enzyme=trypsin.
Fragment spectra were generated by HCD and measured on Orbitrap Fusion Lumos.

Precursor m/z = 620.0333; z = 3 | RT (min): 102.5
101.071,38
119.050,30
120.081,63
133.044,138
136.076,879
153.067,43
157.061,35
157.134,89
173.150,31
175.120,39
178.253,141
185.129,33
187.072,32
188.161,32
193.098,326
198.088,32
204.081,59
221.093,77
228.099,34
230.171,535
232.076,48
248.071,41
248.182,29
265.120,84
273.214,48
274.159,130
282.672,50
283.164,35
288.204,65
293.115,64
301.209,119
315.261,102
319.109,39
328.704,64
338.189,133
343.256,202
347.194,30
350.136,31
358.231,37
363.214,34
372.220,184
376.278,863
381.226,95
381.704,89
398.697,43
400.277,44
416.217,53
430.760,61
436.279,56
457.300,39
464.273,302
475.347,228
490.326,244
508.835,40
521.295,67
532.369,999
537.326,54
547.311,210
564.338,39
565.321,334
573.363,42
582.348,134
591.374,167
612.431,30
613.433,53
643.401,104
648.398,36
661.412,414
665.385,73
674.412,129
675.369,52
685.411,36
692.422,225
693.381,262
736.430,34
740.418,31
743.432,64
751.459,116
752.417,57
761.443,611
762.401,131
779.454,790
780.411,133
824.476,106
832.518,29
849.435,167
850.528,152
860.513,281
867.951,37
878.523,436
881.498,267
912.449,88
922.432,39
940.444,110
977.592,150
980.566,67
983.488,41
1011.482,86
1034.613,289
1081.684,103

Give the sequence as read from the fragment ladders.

The precursor is at m/z 620.0333, its charge is 3+, and its neutral mass is 1857.078 Da.

y series, C-terminal end first, starting from the mass of water plus a proton (19.018):
y1 376.278: +357.260 = K(+229.16)
y2 475.347: +99.069 = V
y3 532.369: +57.022 = G
y4 661.412: +129.043 = E
y5 824.476: +163.064 = Y
y6 881.498: +57.022 = G
y7 980.566: +99.068 = V
Subtracting the last y ion from MH+: 877.52 = an open gap

b ladder (N-terminus first), start = proton (1.007):
b1 343.256: +342.249 = L/I with the terminal +229.16
b2 490.326: +147.070 = F
b3 591.374: +101.048 = T
b4 692.422: +101.048 = T
b5 779.454: +87.032 = S
b6 878.523: +99.069 = V
b7 977.592: +99.069 = V
b8 1034.613: +57.021 = G

The spectrum is assigned to [TMT6plex]-LFTTSVVGYEGVK[TMT6plex], calculated mass 1857.065 Da. These steps cannot tell L from I.

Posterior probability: 0.99
Ions assigned:
376.278  y1
475.347  y2
532.369  y3
661.412  y4
824.476  y5
881.498  y6
980.566  y7
343.256  b1
490.326  b2
591.374  b3
692.422  b4
779.454  b5
878.523  b6
977.592  b7
1034.613  b8
643.401  y4-H2O
573.363  b3-H2O
674.412  b4-H2O
761.443  b5-H2O
860.513  b6-H2O
315.261  a1
751.459  a5
850.528  a6
187.072  int(EG)
193.098  int(GY-CO)
221.093  int(GY)
265.120  int(YE-CO)
293.115  int(YE)
350.136  int(GYE)
120.081  immonium F
136.076  immonium Y
230.171  intact tag